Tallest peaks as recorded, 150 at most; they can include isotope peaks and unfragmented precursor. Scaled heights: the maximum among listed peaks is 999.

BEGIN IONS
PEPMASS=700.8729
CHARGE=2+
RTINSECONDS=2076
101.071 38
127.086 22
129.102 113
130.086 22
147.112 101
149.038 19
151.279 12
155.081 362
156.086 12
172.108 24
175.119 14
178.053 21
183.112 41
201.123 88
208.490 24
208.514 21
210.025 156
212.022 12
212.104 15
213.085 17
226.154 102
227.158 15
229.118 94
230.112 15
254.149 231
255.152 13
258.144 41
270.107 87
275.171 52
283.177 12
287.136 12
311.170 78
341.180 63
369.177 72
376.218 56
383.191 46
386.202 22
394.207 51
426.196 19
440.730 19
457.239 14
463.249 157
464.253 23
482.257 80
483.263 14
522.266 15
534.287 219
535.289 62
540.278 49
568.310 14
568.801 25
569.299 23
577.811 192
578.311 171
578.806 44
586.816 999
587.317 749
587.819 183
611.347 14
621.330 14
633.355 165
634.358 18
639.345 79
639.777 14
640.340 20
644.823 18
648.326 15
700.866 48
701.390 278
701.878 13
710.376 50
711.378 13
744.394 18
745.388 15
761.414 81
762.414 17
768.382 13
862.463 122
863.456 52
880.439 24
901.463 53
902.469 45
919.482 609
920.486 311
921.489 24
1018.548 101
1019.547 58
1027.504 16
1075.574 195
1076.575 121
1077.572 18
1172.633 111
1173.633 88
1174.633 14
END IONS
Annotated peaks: 147.112 y1, 275.171 y2, 376.218 y3, 463.249 y4, 534.287 y5, 633.355 y6, 761.414 y7, 862.463 y8, 919.482 y9, 1018.548 y10, 1075.574 y11, 1172.633 y12, 586.816 y12++, 229.118 b2, 383.191 b4, 482.257 b5, 768.382 b8, 129.102 y1-H2O, 130.086 y1-NH3, 258.144 y2-NH3, 744.394 y7-NH3, 901.463 y9-H2O, 577.811 y12-H2O++, 201.123 a2, 700.866 p++, 127.086 int(PG-CO), 155.081 int(PG), 212.104 int(TQ-H2O), 213.085 int(DP), 230.112 int(TQ), 254.149 int(PGV), 270.107 int(DPG), 287.136 int(GTQ), 311.170 int(PGVG), 369.177 int(DPGV), 386.202 int(VGTQ), 540.278 int(PGVGTQ), 101.071 immonium Q, 156.086 int(PG) iso1, 255.152 int(PGV) iso1, 464.253 y4 iso1, 483.263 b5 iso1, 535.289 y5 iso1, 578.311 y12-H2O++ iso1, 587.317 y12++ iso1, 587.819 y12++ iso2, 634.358 y6 iso1, 762.414 y7 iso1, 902.469 y9-H2O iso1, 920.486 y9 iso1, 921.489 y9 iso2, 1019.547 y10 iso1, 1076.575 y11 iso1, 1077.572 y11 iso2, 1173.633 y12 iso1, 1174.633 y12 iso2
Peptide matches: {"IDPGVGTQVASTQK": "99%"}
Monoisotopic mass: 1399.7307 Da | Mass error: +0.4 ppm | Matched intensity: 83% | Bond coverage: 12 of 13 | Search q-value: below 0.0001 | Source protein: non-specific serine/threonine protein kinase (RAM_00255, A0A9R0U4W2) | Position in protein: 413-426 | Taxon: Amycolatopsis mediterranei | Neutral mass: 1399.731 Da | Order not shown by the fragments: I1-D2

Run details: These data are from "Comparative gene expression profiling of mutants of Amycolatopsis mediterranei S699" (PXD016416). The sample was obtained from Amycolatopsis mediterranei S699. Sample details: material: cells. Proteins were cut into peptides with trypsin. Source instrument: Q Exactive.